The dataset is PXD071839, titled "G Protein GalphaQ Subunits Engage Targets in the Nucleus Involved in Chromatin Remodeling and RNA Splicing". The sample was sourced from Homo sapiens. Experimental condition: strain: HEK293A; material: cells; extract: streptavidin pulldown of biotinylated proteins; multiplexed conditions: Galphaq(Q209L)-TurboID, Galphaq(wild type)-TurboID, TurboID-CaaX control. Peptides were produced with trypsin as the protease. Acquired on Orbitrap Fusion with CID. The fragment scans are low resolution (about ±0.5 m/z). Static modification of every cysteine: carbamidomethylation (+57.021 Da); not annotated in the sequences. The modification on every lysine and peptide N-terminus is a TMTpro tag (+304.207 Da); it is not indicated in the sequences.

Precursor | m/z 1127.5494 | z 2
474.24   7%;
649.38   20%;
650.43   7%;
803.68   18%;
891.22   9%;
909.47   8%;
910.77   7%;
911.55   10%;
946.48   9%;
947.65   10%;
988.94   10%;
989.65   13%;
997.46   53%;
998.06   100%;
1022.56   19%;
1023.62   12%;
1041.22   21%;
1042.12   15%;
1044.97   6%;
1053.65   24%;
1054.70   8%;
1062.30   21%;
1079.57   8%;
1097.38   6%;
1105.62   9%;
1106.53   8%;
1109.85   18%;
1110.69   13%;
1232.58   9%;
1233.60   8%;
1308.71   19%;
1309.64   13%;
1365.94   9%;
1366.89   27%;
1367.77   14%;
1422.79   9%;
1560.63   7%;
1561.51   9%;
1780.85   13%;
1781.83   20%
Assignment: EEMSQLTGQNSGDVNVEI
Est. probability: 90%
Modifications: only the fixed ones | Theoretical neutral mass: 2253.0755 Da | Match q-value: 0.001 | Source protein: Keratin, type I cytoskeletal 9 (KRT9, P35527) | Location: 294-311 | Organism: Homo sapiens | Termini: one end was not made by the enzyme | Residues whose order the peaks leave open: E1-M3, S4-Q5, T7-Q9, S11-V14, N15-I18
Labelled peaks: 1022.56 -> b6, 1308.71 -> b9, 1780.85 -> b14, 1309.64 -> b9 13C, 1023.62 -> b6 13C, 1232.58 -> y12, 946.48 -> y9, 1105.62 -> b7-18, 1422.79 -> b10, 909.47 -> b5, 1233.60 -> y12 13C, 474.24 -> y4, 1560.63 -> y15